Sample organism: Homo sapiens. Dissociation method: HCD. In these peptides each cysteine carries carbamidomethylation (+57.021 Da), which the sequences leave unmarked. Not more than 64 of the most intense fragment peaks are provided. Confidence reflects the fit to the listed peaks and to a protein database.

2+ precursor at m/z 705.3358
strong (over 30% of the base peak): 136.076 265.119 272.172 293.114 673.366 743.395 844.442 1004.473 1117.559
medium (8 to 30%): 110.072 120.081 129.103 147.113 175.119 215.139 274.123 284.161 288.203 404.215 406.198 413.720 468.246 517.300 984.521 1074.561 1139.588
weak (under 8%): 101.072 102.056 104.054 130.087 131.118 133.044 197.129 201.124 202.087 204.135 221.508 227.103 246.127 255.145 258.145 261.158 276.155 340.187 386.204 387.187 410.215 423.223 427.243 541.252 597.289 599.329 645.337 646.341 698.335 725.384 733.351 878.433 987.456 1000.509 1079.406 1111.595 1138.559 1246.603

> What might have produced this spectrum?
  YELCTPELQEK (confident, 99%)

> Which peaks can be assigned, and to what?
[(293.114, "b2"), (743.395, "y6"), (265.119, "a2"), (136.076, "immonium Y"), (844.442, "y7"), (1004.473, "y8"), (1117.559, "y9"), (129.103, "y1-H2O"), (517.300, "y4"), (406.198, "b3"), (147.113, "y1"), (274.123, "int LC"), (404.215, "y3"), (468.246, "int PELQ"), (413.720, "y7-H2O 2+"), (130.087, "y1-NH3"), (597.289, "int PELQE"), (386.204, "y3-H2O"), (387.187, "y3-NH3"), (133.044, "immonium C(cam)"), (340.187, "int PEL"), (227.103, "int PE"), (258.145, "y2-H2O"), (646.341, "y5"), (276.155, "y2"), (102.056, "immonium E"), (1246.603, "y10"), (725.384, "y6-H2O"), (101.072, "immonium Q"), (987.456, "y8-NH3"), (246.127, "int LC-CO")]